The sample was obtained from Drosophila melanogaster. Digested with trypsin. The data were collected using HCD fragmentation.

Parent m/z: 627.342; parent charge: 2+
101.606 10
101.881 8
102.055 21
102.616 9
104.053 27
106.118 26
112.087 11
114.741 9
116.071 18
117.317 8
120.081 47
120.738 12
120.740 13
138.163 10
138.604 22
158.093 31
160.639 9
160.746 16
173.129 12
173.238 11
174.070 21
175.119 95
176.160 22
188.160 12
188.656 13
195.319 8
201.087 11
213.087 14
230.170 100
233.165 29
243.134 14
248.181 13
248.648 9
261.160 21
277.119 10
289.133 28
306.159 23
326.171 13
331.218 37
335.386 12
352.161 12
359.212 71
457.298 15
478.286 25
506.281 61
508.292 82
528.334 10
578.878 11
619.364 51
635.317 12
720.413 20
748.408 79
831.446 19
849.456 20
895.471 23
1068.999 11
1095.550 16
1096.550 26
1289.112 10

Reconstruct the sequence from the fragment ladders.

Taking the precursor at m/z 627.342 with its charge of 2+, we get a neutral mass of 1252.669 Da.

y ladder as read from the C-terminus, with water plus a proton (19.018) as the base:
y1 175.119: +156.101 = R
y2 306.159: +131.040 = M
y? 635.317: +329.158 = a stretch of undetermined residues
y? 895.471: +260.154 = tentatively F + L/I, order unknown
From the end of the y ladder to the whole peptide (MH+): 358.21 = E with the terminal +229.16

Take a proton (1.007) as the start and read the b series from the N-terminus:
b1 359.212: +358.205 = E with the terminal +229.16
b2 506.281: +147.069 = F
b3 619.364: +113.083 = L/I
b4 748.408: +129.044 = E
b5 849.456: +101.048 = T
What is left from the last b ion to MH+ less water: 386.21 = a stretch of undetermined residues

Given the precursor mass, the b ion at 849.456 and the y ion at 306.159 break bonds that are 99.07 apart: V

The assignment is (tmt)-EFLETVMR, and calculation gives its mass as 1252.669 Da. The mass differences alone cannot distinguish L from I.

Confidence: 99%
Annotated peaks:
y1 175.12
y2 306.16
y5 635.32
y7 895.47
b1 359.21
b2 506.28
b3 619.36
b4 748.41
b5 849.46
y1-NH3 158.09
y2-NH3 289.13
b5-H2O 831.45
a1 331.22
a2 478.29
a4 720.41
internal-FL-CO 233.17
internal-LE 243.13
internal-FL 261.16
imm(E) 102.06
imm(M) 104.05
imm(R-NH3) 112.09
imm(F) 120.08
cleaved tag 230.17